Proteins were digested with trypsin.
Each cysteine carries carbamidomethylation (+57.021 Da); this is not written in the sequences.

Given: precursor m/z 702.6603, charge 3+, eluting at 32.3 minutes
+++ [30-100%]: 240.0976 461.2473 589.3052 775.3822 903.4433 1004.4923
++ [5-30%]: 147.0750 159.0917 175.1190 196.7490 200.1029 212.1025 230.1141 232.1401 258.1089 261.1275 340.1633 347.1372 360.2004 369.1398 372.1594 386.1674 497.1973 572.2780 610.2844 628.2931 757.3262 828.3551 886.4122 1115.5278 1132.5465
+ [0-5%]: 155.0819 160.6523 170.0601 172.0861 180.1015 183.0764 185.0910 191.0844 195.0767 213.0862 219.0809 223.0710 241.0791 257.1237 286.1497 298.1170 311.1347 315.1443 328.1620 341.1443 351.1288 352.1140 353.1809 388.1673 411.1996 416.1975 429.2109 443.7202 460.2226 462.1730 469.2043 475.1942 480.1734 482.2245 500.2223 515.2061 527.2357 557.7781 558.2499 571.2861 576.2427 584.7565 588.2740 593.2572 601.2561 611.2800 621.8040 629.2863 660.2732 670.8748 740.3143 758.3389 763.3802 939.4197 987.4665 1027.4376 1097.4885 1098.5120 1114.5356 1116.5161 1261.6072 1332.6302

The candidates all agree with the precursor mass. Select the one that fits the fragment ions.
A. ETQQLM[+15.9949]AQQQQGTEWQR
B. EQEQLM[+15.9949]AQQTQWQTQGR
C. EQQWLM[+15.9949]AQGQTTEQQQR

Choice B, EQEQLM[+15.9949]AQQTQWQTQGR. Matches (b and y ions) = 1 for A, 12 for B and 3 for C.

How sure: secure
Marked peaks: {"159.09": "Imm-W", "175.12": "y1", "191.08": "internal M[+15.9949]A-CO", "200.10": "internal AQ", "219.08": "internal M[+15.9949]A", "230.11": "a2", "232.14": "y2", "240.10": "b2-H2O", "241.08": "b2-NH3", "257.12": "internal QQ", "258.11": "b2", "261.13": "internal LM[+15.9949]", "286.15": "y5-H2O²⁺", "315.14": "internal QW", "328.16": "internal AQQ", "347.14": "internal M[+15.9949]AQ", "360.20": "y3", "369.14": "b3-H2O", "386.17": "internal QEQ", "429.21": "internal AQQT", "460.22": "internal QLM[+15.9949]A", "461.25": "y4", "475.19": "internal M[+15.9949]AQQ", "497.20": "b4-H2O", "515.21": "b4", "557.78": "y9-H2O²⁺", "572.28": "y5-NH3", "589.31": "y5", "610.28": "b5-H2O", "621.80": "y10-H2O²⁺", "628.29": "b5", "757.33": "b6-H2O", "775.38": "y6", "828.36": "b7-H2O", "886.41": "y7-NH3", "903.44": "y7", "987.47": "y8-NH3", "1004.49": "y8", "1114.54": "y9-H2O", "1115.53": "y9-NH3", "1132.55": "y9"}